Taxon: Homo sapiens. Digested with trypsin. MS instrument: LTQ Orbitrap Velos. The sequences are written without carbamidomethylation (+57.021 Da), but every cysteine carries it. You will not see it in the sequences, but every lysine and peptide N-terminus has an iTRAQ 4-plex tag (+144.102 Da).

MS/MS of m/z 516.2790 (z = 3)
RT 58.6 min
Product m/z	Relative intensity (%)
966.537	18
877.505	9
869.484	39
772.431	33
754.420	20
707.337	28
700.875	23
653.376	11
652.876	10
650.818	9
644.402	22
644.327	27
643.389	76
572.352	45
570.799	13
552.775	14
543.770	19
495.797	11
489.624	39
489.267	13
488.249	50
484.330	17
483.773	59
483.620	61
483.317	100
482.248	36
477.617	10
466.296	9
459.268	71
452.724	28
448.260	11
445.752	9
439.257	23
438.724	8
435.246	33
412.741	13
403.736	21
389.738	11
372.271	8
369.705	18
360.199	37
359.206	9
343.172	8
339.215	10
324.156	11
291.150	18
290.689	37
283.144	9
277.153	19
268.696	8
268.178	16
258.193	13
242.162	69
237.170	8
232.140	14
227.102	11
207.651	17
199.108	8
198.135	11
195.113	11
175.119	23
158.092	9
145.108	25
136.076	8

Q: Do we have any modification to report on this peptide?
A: Yes, list phosphorylation on S3.

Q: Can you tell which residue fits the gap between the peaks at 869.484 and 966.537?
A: Gap 97.053: proline (P), residue mass 97.053.

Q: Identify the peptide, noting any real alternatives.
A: LRS(ph)PPEALVQGR (confidence 99%)

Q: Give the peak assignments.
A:
  175.119 y1
  232.140 y2
  360.199 y3
  459.268 y4
  572.352 y5
  643.389 y6
  772.431 y7
  869.484 y8
  435.246 y8 2+
  966.537 y9
  483.773 y9 2+
  258.193 b1
  207.651 b2 2+
  291.150 b3 2+
  452.724 b6 2+
  158.092 y1-NH3
  343.172 y3-NH3
  754.420 y7-H2O
  483.317 b3-H3PO4
  242.162 b3-H3PO4 2+
  290.689 b4-H3PO4 2+
  339.215 b5-H3PO4 2+
  403.736 b6-H3PO4 2+
  877.505 b7-H3PO4
  439.257 b7-H3PO4 2+
  495.797 b8-H3PO4 2+
  483.620 precursor-H3PO4 3+
  195.113 PP internal
  199.108 PE-CO internal
  227.102 PE internal
  324.156 PPE internal
  145.108 intact tag
  644.402 y6 M+1

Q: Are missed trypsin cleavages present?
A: Cleavage did not occur after R2; the total is 1.